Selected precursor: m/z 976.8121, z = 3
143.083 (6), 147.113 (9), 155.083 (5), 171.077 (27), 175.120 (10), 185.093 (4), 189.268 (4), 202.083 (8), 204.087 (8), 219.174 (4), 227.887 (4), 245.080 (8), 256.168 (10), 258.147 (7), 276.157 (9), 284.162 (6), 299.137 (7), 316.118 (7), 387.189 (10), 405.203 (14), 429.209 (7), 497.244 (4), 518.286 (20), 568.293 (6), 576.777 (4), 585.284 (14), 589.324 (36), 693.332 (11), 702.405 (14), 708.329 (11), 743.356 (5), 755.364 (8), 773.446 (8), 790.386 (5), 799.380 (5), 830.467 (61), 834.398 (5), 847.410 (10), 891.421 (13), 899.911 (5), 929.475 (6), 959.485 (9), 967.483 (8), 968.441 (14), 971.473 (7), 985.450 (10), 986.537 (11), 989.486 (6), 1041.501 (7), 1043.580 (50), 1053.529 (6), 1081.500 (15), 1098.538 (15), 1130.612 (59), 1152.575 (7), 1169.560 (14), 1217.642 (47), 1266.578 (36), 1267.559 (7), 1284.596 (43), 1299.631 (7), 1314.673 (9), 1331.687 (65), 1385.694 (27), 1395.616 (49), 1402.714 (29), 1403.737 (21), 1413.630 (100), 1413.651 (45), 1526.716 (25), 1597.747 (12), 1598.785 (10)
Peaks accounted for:
mz,ion
147.11,y1
276.16,y2
405.20,y3
518.29,y4
589.32,y5
702.41,y6
773.45,y7
830.47,y8
1043.58,y10
1130.61,y11
1217.64,y12
1331.69,y13
1402.71,y14
985.45,b8
1098.54,b9
1169.56,b10
585.28,b10(2+)
1284.60,b11
1413.63,b12
1526.72,b13
1597.75,b14
799.38,b14(2+)
899.91,b16(2+)
258.15,y2-18
387.19,y3-18
1314.67,y13-17
1385.69,y14-17
1081.50,b9-17
576.78,b10-17(2+)
1266.58,b11-18
1267.56,b11-17
1395.62,b12-18
790.39,b14-18(2+)
202.08,NS internal
245.08,DE internal
256.17,ALA internal
316.12,ADE internal
Suggested sequence: QAQQERDELADEIANSSGK[+27.9949]GALALEEK
P(correct): 0.90
Formula: C120H198N36O49
Precursor error: +1.2 ppm
Bond coverage: 18 of 26
Source protein: Myosin-9 (MYH9, P35579)
Protein positions: 1698-1724
Protein's organism: Homo sapiens
Order taken from the database: Q1-E8, G18-K19

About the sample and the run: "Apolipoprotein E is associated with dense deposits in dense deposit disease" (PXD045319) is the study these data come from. Organism of origin: Homo sapiens. The sample: material: laser-microdissected glomeruli (FFPE kidney biopsy); clinical group: dense deposit disease. The digesting enzyme was trypsin.